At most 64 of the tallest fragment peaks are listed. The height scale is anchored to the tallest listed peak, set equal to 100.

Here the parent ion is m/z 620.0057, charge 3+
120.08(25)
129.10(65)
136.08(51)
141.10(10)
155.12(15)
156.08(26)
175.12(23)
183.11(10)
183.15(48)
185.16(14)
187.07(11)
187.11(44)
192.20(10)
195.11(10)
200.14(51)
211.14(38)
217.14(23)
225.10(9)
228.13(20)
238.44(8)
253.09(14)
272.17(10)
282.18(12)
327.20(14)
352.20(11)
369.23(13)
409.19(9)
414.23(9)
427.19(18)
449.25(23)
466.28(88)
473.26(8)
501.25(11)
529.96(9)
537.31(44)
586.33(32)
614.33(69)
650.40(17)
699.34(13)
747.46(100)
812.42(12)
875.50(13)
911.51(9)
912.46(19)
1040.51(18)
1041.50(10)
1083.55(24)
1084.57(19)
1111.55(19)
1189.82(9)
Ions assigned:
y1 +R 175.12
y2 +P 272.17
y3 +P 369.23
y4 +P 466.28
y5 +A 537.31
y6 +L 650.40
y7 +P 747.46
y9 +GA 875.50
b4 501.25
b5 +I 614.33
b9 912.46
b11 +AG 1040.51
b12 +A 1111.55
y3-NH3 352.20
y4-NH3 449.25
a5 586.33
a12 1083.55
internal IP-CO 183.15
internal PP 195.11
internal IP 211.14
internal APL 282.18
internal PSGGAG 427.19
Best hit: RQESIPSGGAGAPLAPPPR (prob. 90%)
Modified residues: none
Molecular formula: C80H132N26O25
Calculated mass: 1856.9857 Da
Mass error: +5.1 ppm
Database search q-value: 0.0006
Order not shown by the fragments: R1-S4, P6-G9

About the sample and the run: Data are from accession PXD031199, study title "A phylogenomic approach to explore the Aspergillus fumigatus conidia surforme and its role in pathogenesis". Recorded for this sample: material: conidial surface peptides (trypsin shaving); medium: potato dextrose agar. Digestion: trypsin. Instrument used: Q Exactive HF.